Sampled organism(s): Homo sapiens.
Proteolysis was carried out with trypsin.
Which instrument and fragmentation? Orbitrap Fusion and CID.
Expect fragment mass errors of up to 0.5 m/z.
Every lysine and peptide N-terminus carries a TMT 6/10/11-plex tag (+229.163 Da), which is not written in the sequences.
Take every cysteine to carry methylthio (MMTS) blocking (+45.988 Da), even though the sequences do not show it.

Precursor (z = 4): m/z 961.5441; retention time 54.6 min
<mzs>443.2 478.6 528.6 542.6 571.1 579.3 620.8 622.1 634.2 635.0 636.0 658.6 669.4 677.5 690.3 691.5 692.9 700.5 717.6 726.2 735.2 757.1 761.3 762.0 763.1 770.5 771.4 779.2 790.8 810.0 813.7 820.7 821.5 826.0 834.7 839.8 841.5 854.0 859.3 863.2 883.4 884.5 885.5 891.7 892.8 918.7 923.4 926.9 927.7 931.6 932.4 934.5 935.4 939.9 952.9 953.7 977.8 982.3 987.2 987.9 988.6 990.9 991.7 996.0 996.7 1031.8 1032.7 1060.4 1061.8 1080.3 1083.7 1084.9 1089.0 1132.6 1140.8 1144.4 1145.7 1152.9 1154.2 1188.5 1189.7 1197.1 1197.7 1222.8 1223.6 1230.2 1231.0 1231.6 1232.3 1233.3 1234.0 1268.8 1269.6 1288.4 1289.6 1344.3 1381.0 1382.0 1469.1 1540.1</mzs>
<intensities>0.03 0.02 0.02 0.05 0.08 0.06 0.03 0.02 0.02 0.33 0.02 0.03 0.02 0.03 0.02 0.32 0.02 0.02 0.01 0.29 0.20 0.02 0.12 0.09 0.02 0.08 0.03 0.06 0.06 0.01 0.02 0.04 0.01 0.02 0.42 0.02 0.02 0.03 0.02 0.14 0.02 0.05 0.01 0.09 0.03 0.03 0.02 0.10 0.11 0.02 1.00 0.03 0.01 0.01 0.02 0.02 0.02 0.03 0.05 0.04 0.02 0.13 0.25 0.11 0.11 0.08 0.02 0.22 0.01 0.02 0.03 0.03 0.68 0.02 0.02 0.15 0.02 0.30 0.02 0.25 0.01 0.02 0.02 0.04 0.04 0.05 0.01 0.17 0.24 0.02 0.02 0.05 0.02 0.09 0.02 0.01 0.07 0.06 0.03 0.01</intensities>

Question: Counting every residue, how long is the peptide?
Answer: The peptide has 34 residues.

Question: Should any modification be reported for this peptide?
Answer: No, nothing to report.

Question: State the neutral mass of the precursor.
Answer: The neutral mass is 3842.147 Da, from (m/z − 1.00728) × 4.

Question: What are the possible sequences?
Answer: KILAAQGQLSAQGGAQPSVEAPAAPRPTATQLTR
Estimated probability: 0.99

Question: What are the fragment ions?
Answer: 883.4 y17(2+) | 932.4 y18(2+) | 996.0 y19(2+) | 1031.8 y20(2+) | 1060.4 y21(2+) | 1089.0 y22(2+) | 1152.9 y23(2+) | 1231.6 y25(2+) | 1288.4 y26(2+) | 700.5 b2 | 884.5 b4 | 1083.7 b6 | 1268.8 b8 | 635.0 b8(2+) | 691.5 b9(2+) | 1469.1 b10 | 735.2 b10(2+) | 770.5 b11(2+) | 834.7 b12(2+) | 863.2 b13(2+) | 891.7 b14(2+) | 926.9 b15(2+) | 1197.1 b20(2+) | 571.1 b7(2+) or y10(2+) | 1188.5 y24(2+) or b20-H2O(2+) | 885.5 b4 isotope | 1269.6 b8 isotope

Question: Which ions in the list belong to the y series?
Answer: y17, y18, y19, y20, y21, y22, y23, y25 and y26.

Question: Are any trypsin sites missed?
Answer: Cleavage was missed after K1, for a total of 1.

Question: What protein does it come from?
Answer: Mitochondrial glutamate carrier 1 (SLC25A22, Q9H936), residues 142 to 175.

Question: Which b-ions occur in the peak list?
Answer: b2, b4, b6, b8, b9, b10, b11, b12, b13, b14, b15 and b20.